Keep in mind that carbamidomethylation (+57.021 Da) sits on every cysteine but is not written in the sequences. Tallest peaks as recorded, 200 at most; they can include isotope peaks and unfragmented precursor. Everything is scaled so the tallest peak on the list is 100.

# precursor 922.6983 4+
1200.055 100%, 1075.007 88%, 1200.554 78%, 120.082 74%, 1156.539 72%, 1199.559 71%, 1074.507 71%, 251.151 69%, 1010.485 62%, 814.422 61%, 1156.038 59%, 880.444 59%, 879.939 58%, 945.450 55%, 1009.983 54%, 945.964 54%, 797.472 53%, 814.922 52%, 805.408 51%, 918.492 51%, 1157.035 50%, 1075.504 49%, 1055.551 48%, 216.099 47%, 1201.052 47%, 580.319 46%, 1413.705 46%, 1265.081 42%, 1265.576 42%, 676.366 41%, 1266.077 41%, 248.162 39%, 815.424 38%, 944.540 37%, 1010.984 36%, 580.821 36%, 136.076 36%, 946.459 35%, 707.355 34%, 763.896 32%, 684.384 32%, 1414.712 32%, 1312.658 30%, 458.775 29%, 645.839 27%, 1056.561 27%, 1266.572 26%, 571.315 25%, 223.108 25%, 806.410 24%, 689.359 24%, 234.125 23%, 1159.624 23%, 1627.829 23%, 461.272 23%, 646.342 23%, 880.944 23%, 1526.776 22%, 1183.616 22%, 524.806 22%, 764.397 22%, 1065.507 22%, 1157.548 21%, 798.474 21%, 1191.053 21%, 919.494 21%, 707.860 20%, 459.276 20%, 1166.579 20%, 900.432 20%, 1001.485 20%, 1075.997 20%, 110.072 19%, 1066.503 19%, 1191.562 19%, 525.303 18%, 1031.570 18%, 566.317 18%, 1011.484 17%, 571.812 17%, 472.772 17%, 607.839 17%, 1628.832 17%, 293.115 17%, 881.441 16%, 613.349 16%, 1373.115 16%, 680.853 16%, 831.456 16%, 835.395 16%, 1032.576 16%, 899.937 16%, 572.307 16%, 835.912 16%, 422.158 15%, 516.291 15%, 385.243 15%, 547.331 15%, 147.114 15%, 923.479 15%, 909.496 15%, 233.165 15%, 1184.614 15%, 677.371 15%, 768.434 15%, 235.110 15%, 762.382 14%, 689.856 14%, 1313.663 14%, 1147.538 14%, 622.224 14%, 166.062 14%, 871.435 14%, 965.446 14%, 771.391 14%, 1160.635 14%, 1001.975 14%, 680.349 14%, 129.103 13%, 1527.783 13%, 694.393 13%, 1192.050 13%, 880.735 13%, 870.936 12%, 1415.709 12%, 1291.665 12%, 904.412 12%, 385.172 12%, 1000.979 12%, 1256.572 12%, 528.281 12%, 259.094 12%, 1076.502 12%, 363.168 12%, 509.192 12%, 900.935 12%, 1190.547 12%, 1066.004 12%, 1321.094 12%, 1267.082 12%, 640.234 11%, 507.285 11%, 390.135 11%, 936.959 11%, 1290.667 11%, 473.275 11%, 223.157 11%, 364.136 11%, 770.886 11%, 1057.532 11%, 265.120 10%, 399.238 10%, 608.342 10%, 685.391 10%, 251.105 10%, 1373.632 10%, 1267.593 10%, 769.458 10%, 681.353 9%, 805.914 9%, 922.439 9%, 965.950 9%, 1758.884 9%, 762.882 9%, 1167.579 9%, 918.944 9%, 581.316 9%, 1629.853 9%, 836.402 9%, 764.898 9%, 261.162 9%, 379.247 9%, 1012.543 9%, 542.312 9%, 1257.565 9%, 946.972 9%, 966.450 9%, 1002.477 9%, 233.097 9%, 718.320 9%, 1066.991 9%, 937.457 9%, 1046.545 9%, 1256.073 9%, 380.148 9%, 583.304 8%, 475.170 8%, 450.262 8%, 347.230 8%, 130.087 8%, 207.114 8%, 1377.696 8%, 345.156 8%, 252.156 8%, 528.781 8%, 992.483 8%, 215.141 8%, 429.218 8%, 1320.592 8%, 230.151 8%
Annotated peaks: 147.114 y1, 248.162 y2, 347.230 y3, 461.272 y4, 676.366 y6, 805.408 y7, 918.492 y8, 1055.551 y9, 528.281 y9²⁺, 1183.616 y10, 1312.658 y11, 1413.705 y12, 707.355 y12²⁺, 1526.776 y13, 763.896 y13²⁺, 1627.829 y14, 814.422 y14²⁺, 1758.884 y15, 879.939 y15²⁺, 945.450 y16²⁺, 1009.983 y17²⁺, 1074.507 y18²⁺, 1156.038 y19²⁺, 1199.559 y20²⁺, 1265.081 y21²⁺, 251.151 b2, 379.247 b3, 542.312 b4, 613.349 b5, 684.384 b6, 797.472 b7, 399.238 b7²⁺, 944.540 b8, 472.772 b8²⁺, 1031.570 b9, 516.291 b9²⁺, 1159.624 b10, 580.319 b10²⁺, 1290.667 b11, 645.839 b11²⁺, 1377.696 b12, 689.359 b12²⁺, 770.886 b13²⁺, 899.937 b15²⁺, 965.446 b16²⁺, 1147.538 b29³⁺, 129.103 y1-H2O, 130.087 y1-NH3, 230.151 y2-H2O, 571.315 y5-H2O, 1166.579 y10-NH3, 583.304 y10-H2O²⁺, 870.936 y15-H2O²⁺, 936.959 y16-NH3²⁺, 1000.979 y17-H2O²⁺, 1065.507 y18-H2O²⁺, 1190.547 y20-H2O²⁺, 1191.053 y20-NH3²⁺, 1256.073 y21-H2O²⁺, 1320.592 y22-NH3²⁺, 507.285 b9-H2O²⁺, 680.349 b12-H2O²⁺, 762.382 b13-NH3²⁺, 223.157 a2, 207.114 int(YA-CO), 215.141 int(TL), 216.099 int(SQ), 223.108 int(SY-CO), 233.097 int(MT), 233.165 int(LF-CO), 235.110 int(YA), 251.105 int(SY), 259.094 int(EE), 261.162 int(LF), 265.120 int(YE-CO), 293.115 int(YE), 345.156 int(FSQ-H2O), 363.168 int(FSQ), 364.136 int(MMT), 380.148 int(SYE), 390.135 int(EEM), 422.158 int(YEE), 509.192 int(SYEE), 110.072 immonium H, 120.082 immonium F, 136.076 immonium Y, 252.156 b2 isotope, 473.275 b8²⁺ isotope, 528.781 y9²⁺ isotope, 580.821 b10²⁺ isotope, 646.342 b11²⁺ isotope, 677.371 y6 isotope, 680.853 b12-H2O²⁺ isotope, 681.353 b12-H2O²⁺ 2nd isotope, 685.391 b6 isotope, 689.856 b12²⁺ isotope, 707.860 y12²⁺ isotope, 762.882 b13-NH3²⁺ isotope, 764.397 y13²⁺ isotope, 764.898 y13²⁺ 2nd isotope, 771.391 b13²⁺ isotope, 798.474 b7 isotope, 806.410 y7 isotope, 814.922 y14²⁺ isotope, 815.424 y14²⁺ 2nd isotope, 871.435 y15-H2O²⁺ isotope, 880.444 y15²⁺ isotope, 880.944 y15²⁺ 2nd isotope, 881.441 y15²⁺ 3rd isotope, 900.432 b15²⁺ isotope, 900.935 b15²⁺ 2nd isotope, 919.494 y8 isotope, 937.457 y16-NH3²⁺ isotope, 965.950 b16²⁺ isotope, 966.450 b16²⁺ 2nd isotope, 1001.485 y17-H2O²⁺ isotope, 1010.485 y17²⁺ isotope, 1010.984 y17²⁺ 2nd isotope, 1011.484 y17²⁺ 3rd isotope, 1032.576 b9 isotope, 1056.561 y9 isotope, 1066.004 y18-H2O²⁺ isotope, 1066.503 y18-H2O²⁺ 2nd isotope, 1075.007 y18²⁺ isotope, 1075.504 y18²⁺ 2nd isotope, 1075.997 y18²⁺ 3rd isotope, 1156.539 y19²⁺ isotope, 1157.035 y19²⁺ 2nd isotope, 1160.635 b10 isotope, 1167.579 y10-NH3 isotope, 1184.614 y10 isotope, 1191.562 y20-NH3²⁺ isotope, 1200.055 y20²⁺ isotope, 1200.554 y20²⁺ 2nd isotope, 1201.052 y20²⁺ 3rd isotope, 1256.572 y21-H2O²⁺ isotope, 1265.576 y21²⁺ isotope, 1266.077 y21²⁺ 2nd isotope, 1266.572 y21²⁺ 3rd isotope, 1291.665 b11 isotope, 1313.663 y11 isotope, 1321.094 y22-NH3²⁺ isotope, 1414.712 y12 isotope, 1415.709 y12 2nd isotope, 1527.783 y13 isotope, 1628.832 y14 isotope
Suggested sequence: LHKYAALFSQMSYEEMMTLTEQHLESQNVTK
Reliability: 0.99
Could also be: none found
Mods: none | Error: +6.0 ppm | Backbone bonds with an ion: 28 of 30 | Protein: Protein Smaug homolog 2 (SAMD4B, Q5PRF9) | Protein positions: 313-343 | Protein's organism: Homo sapiens | Measured neutral mass: 3686.764 Da | Order not fixed by the main ion series: L1-H2, S26-Q27

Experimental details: The sample was taken from Homo sapiens. The digesting enzyme was trypsin. Fragmentation mode: HCD.